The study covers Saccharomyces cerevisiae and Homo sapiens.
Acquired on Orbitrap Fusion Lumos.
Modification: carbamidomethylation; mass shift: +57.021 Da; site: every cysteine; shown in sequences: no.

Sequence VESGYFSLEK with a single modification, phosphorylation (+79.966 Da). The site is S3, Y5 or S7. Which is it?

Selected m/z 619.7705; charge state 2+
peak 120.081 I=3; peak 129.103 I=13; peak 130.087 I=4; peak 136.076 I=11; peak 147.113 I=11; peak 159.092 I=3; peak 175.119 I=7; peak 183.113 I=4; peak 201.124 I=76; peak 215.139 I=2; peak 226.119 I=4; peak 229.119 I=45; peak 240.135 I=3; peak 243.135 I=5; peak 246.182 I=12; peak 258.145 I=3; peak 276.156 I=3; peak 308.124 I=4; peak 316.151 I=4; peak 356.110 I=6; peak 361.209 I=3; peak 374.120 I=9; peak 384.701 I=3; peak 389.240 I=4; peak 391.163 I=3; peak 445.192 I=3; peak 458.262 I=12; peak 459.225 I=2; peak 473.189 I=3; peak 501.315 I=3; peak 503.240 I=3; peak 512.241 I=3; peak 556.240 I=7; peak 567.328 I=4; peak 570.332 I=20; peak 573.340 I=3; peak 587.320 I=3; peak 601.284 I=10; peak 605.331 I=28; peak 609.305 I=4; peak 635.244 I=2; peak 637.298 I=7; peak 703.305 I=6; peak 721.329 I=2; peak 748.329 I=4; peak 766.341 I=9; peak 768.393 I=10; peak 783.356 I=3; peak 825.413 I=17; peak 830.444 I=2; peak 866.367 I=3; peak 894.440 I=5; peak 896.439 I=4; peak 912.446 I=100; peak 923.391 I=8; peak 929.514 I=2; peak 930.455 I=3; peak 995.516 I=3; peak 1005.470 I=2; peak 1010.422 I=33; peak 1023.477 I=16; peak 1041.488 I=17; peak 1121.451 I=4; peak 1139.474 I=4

The site that agrees with y4+ at 556.240 and y5+ at 703.305 is S7 and not Y5. A fit to y4+ at 556.240, y5+ at 703.305 and y7+ at 923.391 is obtained with S7 and not with S3. The site is S7: VESGYFS(ph)LEK.

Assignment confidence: confident
Peaks accounted for:
y8-H3PO4+: 912.45
a2+: 201.12
b2+: 229.12
y8+: 1010.42
y5-H3PO4+: 605.33
y7-H3PO4+: 825.41
y9-H3PO4+: 1041.49
y1-H2O+: 129.10
y4-H3PO4+: 458.26
y1+: 147.11
Y immonium: 136.08
y6-H3PO4+: 768.39
y7+: 923.39
y4+: 556.24
y5+: 703.31
internal LE: 243.14
y1-NH3+: 130.09
y3+: 389.24
b3+: 316.15
y9-H2O+: 1121.45
internal SGY: 308.12
y9+: 1139.47
F immonium: 120.08
y6+: 866.37
y2-H2O+: 258.15
y2+: 276.16
y6-H3PO4++: 384.70
internal LE-CO: 215.14